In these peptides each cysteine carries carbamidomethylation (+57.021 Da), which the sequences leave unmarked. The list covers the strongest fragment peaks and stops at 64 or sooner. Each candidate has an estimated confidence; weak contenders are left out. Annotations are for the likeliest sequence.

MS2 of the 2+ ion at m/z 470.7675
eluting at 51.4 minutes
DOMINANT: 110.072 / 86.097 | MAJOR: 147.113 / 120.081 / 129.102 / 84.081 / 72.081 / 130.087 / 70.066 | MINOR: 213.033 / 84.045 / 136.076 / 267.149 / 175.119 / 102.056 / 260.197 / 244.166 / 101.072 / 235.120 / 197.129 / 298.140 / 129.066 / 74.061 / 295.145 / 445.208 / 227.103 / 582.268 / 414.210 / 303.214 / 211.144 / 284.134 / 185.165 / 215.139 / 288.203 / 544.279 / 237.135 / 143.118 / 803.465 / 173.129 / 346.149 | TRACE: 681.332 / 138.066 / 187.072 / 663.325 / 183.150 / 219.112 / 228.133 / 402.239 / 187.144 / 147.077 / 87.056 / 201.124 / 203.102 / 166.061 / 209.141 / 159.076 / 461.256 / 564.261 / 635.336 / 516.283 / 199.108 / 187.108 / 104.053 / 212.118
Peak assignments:
m/z 147.113: y1
m/z 260.197: y2
m/z 803.465: y7
m/z 402.239: y7^2+
m/z 235.120: b2
m/z 582.268: b5
m/z 681.332: b6
m/z 129.102: y1-H2O
m/z 130.087: y1-NH3
m/z 346.149: b3-H2O
m/z 564.261: b5-H2O
m/z 663.325: b6-H2O
m/z 199.108: int. PE-CO
m/z 219.112: int. AF
m/z 227.103: int. PE
m/z 298.140: int. PEA
m/z 445.208: int. PEAF
m/z 544.279: int. PEAFV
m/z 70.066: imm. P
m/z 72.081: imm. V
m/z 84.045: imm. E-H2O
m/z 84.081: imm. K-NH3
m/z 86.097: imm. L/I
m/z 102.056: imm. E
m/z 110.072: imm. H
m/z 120.081: imm. F
Candidate peptides: {"HPEAFVLK": 0.95}
Calculated mass: 939.5178 Da
Explained intensity: 67%
Cleavages seen: 5 of 7
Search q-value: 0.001
Protein: Glutathione synthetase (gss-1, Q21549)
Residues: 372-379
Order taken from the database: E3-F5

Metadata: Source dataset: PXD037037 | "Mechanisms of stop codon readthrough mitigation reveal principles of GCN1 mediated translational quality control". Organisms in this study: Caenorhabditis elegans and Homo sapiens. Protease used: trypsin. Peptides were fragmented with HCD and the spectra were recorded on Q Exactive HF.